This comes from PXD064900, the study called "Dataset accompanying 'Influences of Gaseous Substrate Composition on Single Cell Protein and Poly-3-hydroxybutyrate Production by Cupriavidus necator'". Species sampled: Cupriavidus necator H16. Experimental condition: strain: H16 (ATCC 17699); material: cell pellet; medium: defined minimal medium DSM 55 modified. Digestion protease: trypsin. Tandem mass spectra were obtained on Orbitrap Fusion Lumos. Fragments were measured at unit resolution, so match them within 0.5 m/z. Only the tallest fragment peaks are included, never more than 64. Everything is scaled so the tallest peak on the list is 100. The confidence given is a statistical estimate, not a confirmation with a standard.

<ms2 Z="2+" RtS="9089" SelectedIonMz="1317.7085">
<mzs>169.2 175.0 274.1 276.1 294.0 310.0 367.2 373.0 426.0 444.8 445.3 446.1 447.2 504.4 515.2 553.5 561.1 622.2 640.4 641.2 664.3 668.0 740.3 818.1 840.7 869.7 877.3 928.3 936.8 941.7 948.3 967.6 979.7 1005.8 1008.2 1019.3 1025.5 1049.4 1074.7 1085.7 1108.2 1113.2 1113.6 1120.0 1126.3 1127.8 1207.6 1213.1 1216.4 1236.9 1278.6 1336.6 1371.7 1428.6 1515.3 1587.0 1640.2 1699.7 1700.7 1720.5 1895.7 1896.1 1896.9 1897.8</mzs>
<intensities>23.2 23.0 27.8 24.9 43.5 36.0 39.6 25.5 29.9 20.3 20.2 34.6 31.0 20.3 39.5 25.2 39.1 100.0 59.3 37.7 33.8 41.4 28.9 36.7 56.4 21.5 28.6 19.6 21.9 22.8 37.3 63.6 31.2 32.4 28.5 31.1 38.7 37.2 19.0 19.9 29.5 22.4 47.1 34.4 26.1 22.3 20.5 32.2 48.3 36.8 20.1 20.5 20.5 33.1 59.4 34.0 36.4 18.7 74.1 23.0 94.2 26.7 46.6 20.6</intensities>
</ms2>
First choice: AVSDAVPVPVIASGGVGGLQDLADGITR
Probability: 90%
Elemental formula: C114H192N32O39
Calculated mass: 2633.4024 Da
Precursor error: +0.0 ppm
Share of listed intensity explained: 29%
Cleavages seen: 11 of 27
Taxon: Cupriavidus necator
Marked peaks: 175.0 is y1 | 276.1 is y2 | 373.0 is b4 | 426.0 is b5-H2O | 446.1 is y4 | 515.2 is a6 | 561.1 is y5 | 622.2 is b7-H2O | 640.4 is b7 | 948.3 is y20++ | 1371.7 is y14 | 1428.6 is y15 | 1515.3 is y16 | 1699.7 is y18 | 1895.7 is y20